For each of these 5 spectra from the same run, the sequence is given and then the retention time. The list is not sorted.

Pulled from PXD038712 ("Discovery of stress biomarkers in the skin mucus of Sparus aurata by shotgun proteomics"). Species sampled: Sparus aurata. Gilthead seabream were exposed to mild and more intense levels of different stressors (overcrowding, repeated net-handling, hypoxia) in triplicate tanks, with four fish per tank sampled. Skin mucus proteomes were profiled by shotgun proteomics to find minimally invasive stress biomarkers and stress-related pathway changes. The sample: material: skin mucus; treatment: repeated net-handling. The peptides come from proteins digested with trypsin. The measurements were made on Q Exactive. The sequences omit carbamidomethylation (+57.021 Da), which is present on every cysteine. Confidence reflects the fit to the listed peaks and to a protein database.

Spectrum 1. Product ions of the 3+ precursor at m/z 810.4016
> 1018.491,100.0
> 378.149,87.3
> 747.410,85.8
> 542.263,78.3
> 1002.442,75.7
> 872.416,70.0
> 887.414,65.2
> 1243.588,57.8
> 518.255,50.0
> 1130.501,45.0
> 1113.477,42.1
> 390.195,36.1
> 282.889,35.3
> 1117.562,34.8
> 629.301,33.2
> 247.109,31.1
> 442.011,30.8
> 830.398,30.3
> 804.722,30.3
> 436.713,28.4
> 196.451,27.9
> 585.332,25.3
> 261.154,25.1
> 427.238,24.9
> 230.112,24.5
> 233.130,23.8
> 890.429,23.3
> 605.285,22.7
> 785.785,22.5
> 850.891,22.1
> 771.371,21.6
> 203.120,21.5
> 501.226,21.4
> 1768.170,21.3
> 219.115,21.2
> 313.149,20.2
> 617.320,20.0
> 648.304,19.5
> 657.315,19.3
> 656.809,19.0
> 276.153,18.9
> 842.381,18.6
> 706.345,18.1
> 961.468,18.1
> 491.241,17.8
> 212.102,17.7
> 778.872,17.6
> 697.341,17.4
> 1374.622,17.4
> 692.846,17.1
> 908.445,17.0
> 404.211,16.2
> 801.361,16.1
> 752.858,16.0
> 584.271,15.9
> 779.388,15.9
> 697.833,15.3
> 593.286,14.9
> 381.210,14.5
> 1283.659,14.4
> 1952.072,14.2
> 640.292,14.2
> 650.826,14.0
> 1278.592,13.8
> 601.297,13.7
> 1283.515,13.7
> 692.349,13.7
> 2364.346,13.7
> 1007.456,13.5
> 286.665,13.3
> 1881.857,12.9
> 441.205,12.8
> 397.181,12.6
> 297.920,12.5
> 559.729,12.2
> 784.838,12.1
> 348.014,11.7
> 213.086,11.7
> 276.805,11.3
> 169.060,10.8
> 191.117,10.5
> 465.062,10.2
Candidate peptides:
- RAAQN[+0.9840]SKDPNTQVGACIVNQEK [very strong]
Labelled peaks:
276.153,y2
404.211,y3
518.255,y4
617.320,y5
890.429,y7
961.468,y8
1018.491,y9
1117.562,y10
779.388,y14(2+)
427.238,b4
542.263,b5
629.301,b6
872.416,b8
436.713,b8(2+)
656.809,b12(2+)
706.345,b13(2+)
501.226,y4-NH3
584.271,b11-NH3(2+)
648.304,b12-NH3(2+)
697.341,b13-H2O(2+)
697.833,b13-NH3(2+)
601.297,a6
804.722,parent-NH3(3+)
313.149,internal-PNT
441.205,internal-PNTQ
657.315,b12(2+) iso1
RT: 42.4 min

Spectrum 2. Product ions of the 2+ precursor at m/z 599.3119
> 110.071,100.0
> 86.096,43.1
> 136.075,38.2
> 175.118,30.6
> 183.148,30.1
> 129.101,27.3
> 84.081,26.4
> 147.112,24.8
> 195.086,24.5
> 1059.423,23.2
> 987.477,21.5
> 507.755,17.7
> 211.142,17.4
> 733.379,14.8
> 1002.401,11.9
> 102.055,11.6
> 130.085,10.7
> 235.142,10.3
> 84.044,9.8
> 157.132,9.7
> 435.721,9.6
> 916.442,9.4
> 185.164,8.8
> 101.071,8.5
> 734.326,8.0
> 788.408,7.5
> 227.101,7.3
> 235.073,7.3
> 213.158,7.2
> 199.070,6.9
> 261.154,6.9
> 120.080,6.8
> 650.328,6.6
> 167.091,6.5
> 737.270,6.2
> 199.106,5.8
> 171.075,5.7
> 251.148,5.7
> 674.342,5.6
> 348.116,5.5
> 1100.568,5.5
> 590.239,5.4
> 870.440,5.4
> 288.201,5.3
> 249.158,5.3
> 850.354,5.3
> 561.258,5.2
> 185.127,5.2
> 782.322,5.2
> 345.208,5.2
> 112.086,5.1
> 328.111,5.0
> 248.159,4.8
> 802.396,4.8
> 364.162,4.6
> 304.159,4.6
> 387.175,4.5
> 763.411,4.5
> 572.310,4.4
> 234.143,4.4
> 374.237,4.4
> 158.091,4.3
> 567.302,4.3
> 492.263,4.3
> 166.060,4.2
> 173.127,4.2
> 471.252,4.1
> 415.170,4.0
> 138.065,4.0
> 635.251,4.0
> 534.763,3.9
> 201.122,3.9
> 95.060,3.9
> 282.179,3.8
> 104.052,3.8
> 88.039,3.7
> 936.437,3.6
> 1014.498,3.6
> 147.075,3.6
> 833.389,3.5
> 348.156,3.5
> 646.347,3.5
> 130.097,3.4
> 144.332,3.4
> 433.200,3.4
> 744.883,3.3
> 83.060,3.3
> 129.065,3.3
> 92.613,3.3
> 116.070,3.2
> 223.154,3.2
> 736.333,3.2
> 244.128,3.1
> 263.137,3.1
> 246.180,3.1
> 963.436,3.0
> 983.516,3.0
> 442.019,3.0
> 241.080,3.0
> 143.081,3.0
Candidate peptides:
- PLANQIQEER [very strong]
Labelled peaks:
175.118,y1
304.159,y2
433.200,y3
561.258,y4
674.342,y5
802.396,y6
916.442,y7
987.477,y8
1100.568,y9
211.142,b2
282.179,b3
158.091,y1-NH3
183.148,a2
84.044,E-H2O immonium
86.096,L/I immonium
101.071,Q immonium
102.055,E immonium
112.086,R-NH3 immonium
RT: 33.6 min

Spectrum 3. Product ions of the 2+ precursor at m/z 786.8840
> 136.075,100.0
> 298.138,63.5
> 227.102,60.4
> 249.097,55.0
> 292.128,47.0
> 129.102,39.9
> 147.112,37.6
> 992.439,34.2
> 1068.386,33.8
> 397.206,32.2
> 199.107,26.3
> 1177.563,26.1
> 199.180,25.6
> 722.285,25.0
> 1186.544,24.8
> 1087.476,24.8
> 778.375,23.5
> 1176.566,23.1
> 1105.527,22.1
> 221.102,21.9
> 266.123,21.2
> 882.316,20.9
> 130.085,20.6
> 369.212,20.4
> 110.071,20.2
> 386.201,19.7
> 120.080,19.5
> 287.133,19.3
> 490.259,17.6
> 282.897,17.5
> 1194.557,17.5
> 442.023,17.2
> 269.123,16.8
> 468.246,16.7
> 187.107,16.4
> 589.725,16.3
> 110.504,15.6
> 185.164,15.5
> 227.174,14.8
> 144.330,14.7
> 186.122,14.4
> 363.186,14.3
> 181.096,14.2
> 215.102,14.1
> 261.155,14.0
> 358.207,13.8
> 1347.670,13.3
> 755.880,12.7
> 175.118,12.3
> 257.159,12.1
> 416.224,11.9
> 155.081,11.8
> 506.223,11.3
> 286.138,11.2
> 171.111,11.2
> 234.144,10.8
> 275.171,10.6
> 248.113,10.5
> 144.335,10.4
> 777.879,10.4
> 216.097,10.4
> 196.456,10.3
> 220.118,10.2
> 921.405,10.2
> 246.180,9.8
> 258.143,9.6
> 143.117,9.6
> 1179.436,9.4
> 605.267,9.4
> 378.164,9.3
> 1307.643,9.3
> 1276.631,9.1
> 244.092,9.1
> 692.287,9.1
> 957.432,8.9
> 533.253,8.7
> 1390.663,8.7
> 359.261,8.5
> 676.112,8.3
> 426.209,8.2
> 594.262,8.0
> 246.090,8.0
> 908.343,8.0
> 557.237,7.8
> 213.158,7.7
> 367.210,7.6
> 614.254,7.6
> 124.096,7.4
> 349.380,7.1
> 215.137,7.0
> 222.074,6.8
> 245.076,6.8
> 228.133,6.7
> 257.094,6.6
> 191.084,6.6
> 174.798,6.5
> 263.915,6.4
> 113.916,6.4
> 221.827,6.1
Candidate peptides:
- PEAVAIADNMASQQK [very strong]
Labelled peaks:
147.112,y1
275.171,y2
490.259,y4
921.405,y8
992.439,y9
1105.527,y10
1176.566,y11
227.102,b2
298.138,b3
397.206,b4
468.246,b5
129.102,y1-H2O
130.085,y1-NH3
257.159,y2-H2O
258.143,y2-NH3
386.201,y3-NH3
199.107,a2
369.212,a4
777.879,parent-H2O(2+)
778.375,parent-NH3(2+)
269.123,internal-ASQ-H2O
287.133,internal-ASQ
1177.563,y11 iso1
RT: 63.1 min

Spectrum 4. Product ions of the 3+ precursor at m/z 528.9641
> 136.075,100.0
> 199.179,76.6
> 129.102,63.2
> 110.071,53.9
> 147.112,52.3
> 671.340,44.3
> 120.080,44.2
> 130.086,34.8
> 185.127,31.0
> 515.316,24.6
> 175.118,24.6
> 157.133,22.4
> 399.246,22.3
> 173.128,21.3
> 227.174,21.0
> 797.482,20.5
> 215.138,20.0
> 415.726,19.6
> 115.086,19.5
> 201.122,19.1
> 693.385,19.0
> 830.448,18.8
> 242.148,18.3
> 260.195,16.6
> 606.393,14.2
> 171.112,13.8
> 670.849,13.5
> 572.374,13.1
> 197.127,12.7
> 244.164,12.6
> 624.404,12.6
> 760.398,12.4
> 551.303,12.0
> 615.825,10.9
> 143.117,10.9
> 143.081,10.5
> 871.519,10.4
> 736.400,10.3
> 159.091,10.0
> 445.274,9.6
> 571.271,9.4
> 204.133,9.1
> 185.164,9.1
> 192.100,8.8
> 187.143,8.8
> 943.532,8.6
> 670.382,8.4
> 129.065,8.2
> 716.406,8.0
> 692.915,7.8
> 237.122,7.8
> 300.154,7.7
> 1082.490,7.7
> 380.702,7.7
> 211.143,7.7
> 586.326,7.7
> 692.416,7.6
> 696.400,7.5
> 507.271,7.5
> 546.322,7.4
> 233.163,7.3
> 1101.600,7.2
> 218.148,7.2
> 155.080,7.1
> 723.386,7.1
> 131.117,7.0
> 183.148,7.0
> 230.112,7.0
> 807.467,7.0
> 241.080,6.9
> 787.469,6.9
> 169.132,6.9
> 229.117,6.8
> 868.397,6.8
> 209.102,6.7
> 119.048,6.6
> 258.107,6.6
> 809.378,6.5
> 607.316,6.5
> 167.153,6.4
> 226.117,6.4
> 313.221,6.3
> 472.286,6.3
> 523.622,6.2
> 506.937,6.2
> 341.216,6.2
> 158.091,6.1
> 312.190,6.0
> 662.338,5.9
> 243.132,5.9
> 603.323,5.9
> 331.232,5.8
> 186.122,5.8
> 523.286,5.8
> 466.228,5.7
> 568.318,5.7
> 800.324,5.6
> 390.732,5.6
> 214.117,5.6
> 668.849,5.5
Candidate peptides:
- LLQEGTLHFTGGALK [very strong]
Labelled peaks:
147.112,y1
260.195,y2
331.232,y3
445.274,y5
546.322,y6
693.385,y7
830.448,y8
415.726,y8(2+)
943.532,y9
1101.600,y11
551.303,y11(2+)
615.825,y12(2+)
736.400,y14(2+)
227.174,b2
129.102,y1-H2O
130.086,y1-NH3
313.221,y3-H2O
607.316,y12-NH3(2+)
670.849,y13-H2O(2+)
671.340,y13-NH3(2+)
199.179,a2
523.286,parent-NH3(3+)
242.148,internal-GAL
110.071,H immonium
120.080,F immonium
523.622,parent-NH3(3+) iso1
RT: 98.8 min

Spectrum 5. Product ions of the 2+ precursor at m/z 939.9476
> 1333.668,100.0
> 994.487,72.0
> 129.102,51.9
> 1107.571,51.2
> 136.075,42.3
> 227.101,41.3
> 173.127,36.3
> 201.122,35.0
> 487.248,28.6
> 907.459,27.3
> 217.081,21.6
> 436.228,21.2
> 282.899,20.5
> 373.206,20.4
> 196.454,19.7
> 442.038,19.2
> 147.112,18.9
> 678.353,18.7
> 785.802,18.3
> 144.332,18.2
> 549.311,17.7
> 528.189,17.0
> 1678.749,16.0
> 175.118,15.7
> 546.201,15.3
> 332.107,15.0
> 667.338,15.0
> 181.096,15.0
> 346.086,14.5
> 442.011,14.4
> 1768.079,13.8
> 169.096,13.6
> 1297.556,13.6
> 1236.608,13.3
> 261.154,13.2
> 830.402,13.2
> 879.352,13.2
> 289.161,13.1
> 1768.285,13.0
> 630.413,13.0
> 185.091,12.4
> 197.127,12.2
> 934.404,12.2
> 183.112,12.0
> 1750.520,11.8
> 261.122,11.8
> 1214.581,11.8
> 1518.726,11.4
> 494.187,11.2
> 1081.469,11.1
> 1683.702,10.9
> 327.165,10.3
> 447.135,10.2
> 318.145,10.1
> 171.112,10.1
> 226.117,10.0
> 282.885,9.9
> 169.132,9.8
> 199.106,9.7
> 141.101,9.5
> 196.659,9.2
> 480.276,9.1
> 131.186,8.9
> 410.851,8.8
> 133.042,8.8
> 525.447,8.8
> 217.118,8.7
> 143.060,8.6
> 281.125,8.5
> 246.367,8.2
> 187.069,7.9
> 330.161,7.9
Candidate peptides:
- VTDDDPELSTQELFNR [strong]
Labelled peaks:
175.118,y1
289.161,y2
436.228,y3
549.311,y4
678.353,y5
907.459,y7
994.487,y8
1107.571,y9
1236.608,y10
1333.668,y11
667.338,y11(2+)
1678.749,y14
201.122,b2
546.201,b5
183.112,b2-H2O
528.189,b5-H2O
173.127,a2
330.161,internal-ELS
332.107,internal-TDD
346.086,internal-DDD
447.135,internal-TDDD
RT: 101.7 min